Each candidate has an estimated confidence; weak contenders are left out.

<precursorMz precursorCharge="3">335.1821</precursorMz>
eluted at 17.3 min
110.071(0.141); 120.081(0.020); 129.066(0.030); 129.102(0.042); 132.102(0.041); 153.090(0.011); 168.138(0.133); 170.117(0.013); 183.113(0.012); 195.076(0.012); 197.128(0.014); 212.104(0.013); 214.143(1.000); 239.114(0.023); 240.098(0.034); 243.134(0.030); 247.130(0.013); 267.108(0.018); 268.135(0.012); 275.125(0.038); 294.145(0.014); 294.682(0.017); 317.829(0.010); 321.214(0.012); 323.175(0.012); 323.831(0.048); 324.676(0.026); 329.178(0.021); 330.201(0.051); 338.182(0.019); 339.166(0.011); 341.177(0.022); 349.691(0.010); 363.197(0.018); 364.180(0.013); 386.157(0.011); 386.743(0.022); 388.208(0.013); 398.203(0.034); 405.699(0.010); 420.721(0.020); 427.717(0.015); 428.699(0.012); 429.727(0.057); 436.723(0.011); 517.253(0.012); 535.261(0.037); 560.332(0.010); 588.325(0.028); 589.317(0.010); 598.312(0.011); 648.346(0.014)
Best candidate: QQVLHHEL
Confidence: 98%
Elemental formula: C44H70N14O13 | Monoisotopic mass: 1002.5247 Da | Mass error: -0.2 ppm | Matched intensity: 26% | Cleavages seen: 4 of 7 | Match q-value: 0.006 | Protein match: Protein argonaute-2 (AGO2, Q9UKV8) | Location: 677-684 | Measured neutral mass: 1002.524 Da
Assignments:
110.07,immonium H
132.10,y1
239.11,b2-H2O
240.10,b2-NH3
243.13,y2-H2O
268.14,y4++
324.68,y5++
329.18,precursor-H2O+++
338.18,b3-H2O
339.17,b3-NH3
363.20,b6-H2O++
388.21,LHH internal
398.20,y3
427.72,b7-H2O++
429.73,y7-NH3++
436.72,b7++
517.25,y4-H2O
535.26,y4
588.33,b5-H2O
648.35,y5

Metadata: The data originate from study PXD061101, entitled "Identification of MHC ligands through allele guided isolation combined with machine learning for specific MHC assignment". Source organism: Homo sapiens. Sample details: strain: LP-1; material: cell line MHC class I immunopeptides; extract: sequential acetonitrile elution (mix). The peptides under study were measured in the absence of a protease digestion step. For these measurements the instrument was Q Exactive and fragmentation was done by HCD.